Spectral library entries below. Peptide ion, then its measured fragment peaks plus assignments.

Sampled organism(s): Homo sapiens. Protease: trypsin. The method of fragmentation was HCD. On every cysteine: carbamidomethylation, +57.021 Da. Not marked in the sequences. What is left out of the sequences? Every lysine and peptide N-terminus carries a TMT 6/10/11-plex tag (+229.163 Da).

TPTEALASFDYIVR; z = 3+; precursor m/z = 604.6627
110.07 4
116.07 3
120.08 37 Imm-F
136.08 17 Imm-Y
157.13 7 int AL-CO
158.09 5 y1-NH3+
159.08 4 int AS
159.09 3
175.12 32 y1+
185.13 6 int AL
200.64 3
207.11 16 int SF-CO
227.91 3
230.17 16 whole tag
235.11 4 int SF
242.16 3
249.16 5 int YI-CO
256.16 6
257.16 8 y2-NH3+
263.10 5 int FD
272.17 6
274.19 7 y2+
277.15 4 int YI
279.10 7 int DY
287.19 3
303.22 6 a1+
320.68 18
329.68 4
331.22 30 b1+
350.14 13 int SFD
365.20 7
370.25 4 y3-NH3+
376.28 6
387.27 6 y3+
399.19 3 int PTEA
426.17 3 int FDY
511.31 15 b3-H2O+
513.20 3 int SFDY
529.32 13 b3+
550.34 40 y4+
584.23 3
586.34 3
590.35 4
591.36 3
614.33 4
626.28 3
630.37 13 a4+
640.35 3 b4-H2O+
658.36 96 b4+
665.36 30 y5+
690.42 3
701.40 17 a5+
711.39 6 b5-H2O+
728.40 4
729.40 100 b5+
812.43 19 y6+
814.49 3 a6+
842.48 11 b6+
899.46 41 y7+
952.49 10 y8-H2O+
970.50 44 y8+
982.55 3 b8-H2O+
1083.58 4 y9+
1218.38 3
Reliability: near certain, 99%

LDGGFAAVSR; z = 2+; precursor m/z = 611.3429
110.07 12
112.09 15 Imm-R-NH3
115.09 8
116.07 10
120.08 52 Imm-F
136.08 7
143.12 8
147.11 11
158.09 21 y1-NH3+
159.09 10
175.12 66 y1+
175.16 7
188.16 10
230.17 100 whole tag
234.14 11
245.12 26 y2-NH3+
262.15 11 y2+
312.17 6
315.26 15 a1+
343.25 13 b1+
344.19 6 y3-NH3+
356.07 6
361.21 9
395.72 6
400.28 12
401.28 21
404.19 6
458.28 27 b2+
498.29 7
498.33 10
555.31 22
558.31 14
572.32 23 b4+
583.34 7
583.42 12
589.32 11
602.34 18 p-H2O++
626.38 20
629.34 8
632.37 9
633.38 10
654.38 12
655.38 13
660.36 8
661.36 11
677.35 7
686.36 12
691.40 14 a5+
719.39 51 b5+
759.43 6
760.43 13
764.40 85 y8+
773.40 8
790.43 56 b6+
833.47 9 a7+
861.47 60 b7+
879.43 33 y9+
960.53 9 b8+
992.52 20
1046.54 10
1047.54 12
1049.54 9
1063.56 25
1064.55 85
Reliability: near certain, 99%

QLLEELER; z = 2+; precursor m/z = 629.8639
112.09 6 Imm-R-NH3
116.07 6
120.08 100
136.08 4
145.06 5
157.06 6
158.09 10 y1-NH3+
166.09 44
175.12 45 y1+
177.10 11
188.16 4
202.08 5
214.08 4
223.11 17
229.13 5
230.17 34 whole tag
243.13 4
246.16 24
272.67 6
280.13 4
301.24 6
329.24 6
329.69 4
330.23 7 a1+
358.23 18 b1+
372.18 4 int LEE
374.22 8
417.25 8 y3+
430.29 5
458.28 5
459.31 5
471.31 12 b2+
487.31 11
544.33 14
546.29 7 y4+
559.32 6
584.40 10 b3+
587.32 15
601.35 16
658.37 67
672.41 7
700.41 20
713.44 15 b4+
777.45 25
787.43 4
788.42 8 y6+
801.45 5
805.44 18
813.49 12
842.48 23 b5+
864.48 7
874.46 6
884.53 11
892.47 8
901.50 9 y7+
930.49 8
951.51 4
955.57 5 b6+
1013.57 7
1029.56 8
1084.58 8
1086.58 5
1100.59 8
1101.59 40
Reliability: near certain, 99%

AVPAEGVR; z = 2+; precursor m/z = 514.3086
112.09 10 Imm-R-NH3
115.09 9
116.07 12
133.10 3
136.08 5
141.10 6 int PA-CO
142.10 5
157.10 7 int GV
158.09 32 y1-NH3+
169.10 13 int PA
175.12 83 y1+
175.16 5
186.15 3
187.07 4 int EG
188.16 9
230.17 59 whole tag
240.13 3
249.17 12
255.15 3
257.16 6 y2-NH3+
273.21 27 a1+
274.19 4 y2+
284.69 4
296.17 5
298.14 21 int PAE
301.21 88 b1+
314.18 11 y3-NH3+
314.67 3 y6++
329.24 3
331.21 58 y3+
344.21 5
355.16 19 int PAEG
358.23 6
372.28 29 a2+
400.28 98 b2+
426.23 12
443.22 6 y4-NH3+
443.32 6
454.23 14 int PAEGV
460.25 4 y4+
471.26 4
471.31 8
486.32 4
497.33 5 b3+
505.30 5 p-H2O++
531.29 4 y5+
540.37 7 a4+
568.31 7
568.37 36 b4+
594.29 3
611.31 25 y6-NH3+
628.34 67 y6+
669.41 11 a5+
697.41 28 b5+
710.38 3 y7-NH3+
727.41 23 y7+
754.43 57 b6+
798.45 25
825.50 7
852.46 5
853.46 11
855.47 6
869.48 17
870.48 100
Reliability: near certain, 99%

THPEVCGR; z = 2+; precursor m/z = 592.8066
110.07 39 Imm-H
112.09 11 Imm-R-NH3
122.59 6
135.03 27
138.22 7
148.14 6
158.09 9 y1-NH3+
169.01 7
171.94 6
173.15 13
175.12 36 y1+
176.16 10
186.15 8
188.16 11
190.08 8
223.90 6
227.10 20 int PE
227.91 14
227.92 14
230.17 63 whole tag
232.14 10 y2+
287.19 13
294.68 7
303.22 14 a1+
313.21 15
326.17 14 int PEV
331.22 40 b1+
333.69 12
347.69 12 b4++
348.31 7
359.17 8 y6++
365.53 7
374.58 7
375.14 14 y3-NH3+
424.25 8
440.28 18 a2+
450.27 10 b2-H2O+
458.21 6
467.32 6
468.28 49 b2+
475.96 11
491.24 27 y4+
556.93 65
570.80 9
574.94 16
583.80 14 p-H2O++
694.37 27 b4+
700.31 14 y6-NH3+
717.34 100 y6+
854.39 23 y7+
955.44 14
983.45 8
1009.45 10
1010.48 9
1012.47 11
1026.49 23
1027.48 52
1029.49 41
1047.06 7
Reliability: very likely, 95%